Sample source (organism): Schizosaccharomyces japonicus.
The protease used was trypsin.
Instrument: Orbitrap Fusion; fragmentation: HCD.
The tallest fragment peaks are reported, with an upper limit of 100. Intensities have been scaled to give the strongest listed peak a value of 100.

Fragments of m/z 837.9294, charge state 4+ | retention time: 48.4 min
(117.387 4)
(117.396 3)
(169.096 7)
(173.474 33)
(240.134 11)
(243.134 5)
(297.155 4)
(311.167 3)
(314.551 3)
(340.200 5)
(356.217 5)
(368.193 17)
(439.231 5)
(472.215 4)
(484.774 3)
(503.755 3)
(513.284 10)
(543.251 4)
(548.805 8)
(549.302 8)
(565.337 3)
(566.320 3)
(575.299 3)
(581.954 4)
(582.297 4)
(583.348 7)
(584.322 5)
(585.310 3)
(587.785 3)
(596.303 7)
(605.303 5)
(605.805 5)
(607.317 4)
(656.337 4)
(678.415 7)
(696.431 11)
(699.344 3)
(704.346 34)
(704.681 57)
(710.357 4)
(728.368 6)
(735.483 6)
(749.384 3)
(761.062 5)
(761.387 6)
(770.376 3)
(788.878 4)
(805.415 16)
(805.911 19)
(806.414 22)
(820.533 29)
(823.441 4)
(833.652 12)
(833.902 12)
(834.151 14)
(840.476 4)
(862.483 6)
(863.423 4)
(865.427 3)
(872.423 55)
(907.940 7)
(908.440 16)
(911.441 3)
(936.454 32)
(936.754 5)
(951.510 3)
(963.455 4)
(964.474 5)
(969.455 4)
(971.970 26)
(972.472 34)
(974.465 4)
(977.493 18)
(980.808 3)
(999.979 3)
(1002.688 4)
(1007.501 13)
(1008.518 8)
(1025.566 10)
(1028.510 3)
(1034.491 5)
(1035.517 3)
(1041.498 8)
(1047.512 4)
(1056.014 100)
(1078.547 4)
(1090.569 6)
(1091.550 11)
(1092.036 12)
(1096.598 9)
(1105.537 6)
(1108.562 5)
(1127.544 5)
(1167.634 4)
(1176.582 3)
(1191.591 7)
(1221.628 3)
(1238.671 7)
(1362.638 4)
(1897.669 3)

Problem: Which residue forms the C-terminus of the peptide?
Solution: K = lysine.

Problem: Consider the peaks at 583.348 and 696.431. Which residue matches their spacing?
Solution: For a gap of 113.083, the match is leucine or isoleucine (L/I), with residue mass 113.084.

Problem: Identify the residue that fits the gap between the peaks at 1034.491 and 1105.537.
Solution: The gap comes to 71.046. The residue that fits is alanine (A), residue mass 71.037.

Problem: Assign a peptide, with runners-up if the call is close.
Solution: ELLLNIGSGAGAAAPAAGAPAAAAGEAAAEETKEEAK (firm, 99%)

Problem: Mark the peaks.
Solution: 963.455 is y8, 1034.491 is y9, 1105.537 is y10, 1176.582 is y11, 1362.638 is y13, 872.423 is y18 2+, 581.954 is y18 3+, 907.940 is y19 2+, 936.454 is y20 2+, 971.970 is y21 2+, 1007.501 is y22 2+, 1056.014 is y23 2+, 704.346 is y23 3+, 1091.550 is y24 2+, 243.134 is b2, 356.217 is b3, 583.348 is b5, 696.431 is b6, 840.476 is b8, 1025.566 is b11, 1096.598 is b12, 1167.634 is b13, 1238.671 is b14, 863.423 is y18-H2O 2+, 1047.512 is y23-NH3 2+, 565.337 is b5-H2O, 566.320 is b5-NH3, 678.415 is b6-H2O, 951.510 is b10-NH3, 169.096 is int. AP, 240.134 is int. AAP, 297.155 is int. PAAG, 368.193 is int. PAAGA, 439.231 is int. PAAAAG, 704.681 is y23 3+ isotope, 972.472 is y21 2+ isotope

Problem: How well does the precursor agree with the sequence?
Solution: The m/z calculates to 837.9284, so the error is +1.2 ppm.

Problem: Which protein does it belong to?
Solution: 60S acidic ribosomal protein Rpp1-1 (rpp1a, B6JXU8), residues 57 to 93.

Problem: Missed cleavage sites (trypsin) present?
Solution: Yes: after K33 (1 in all).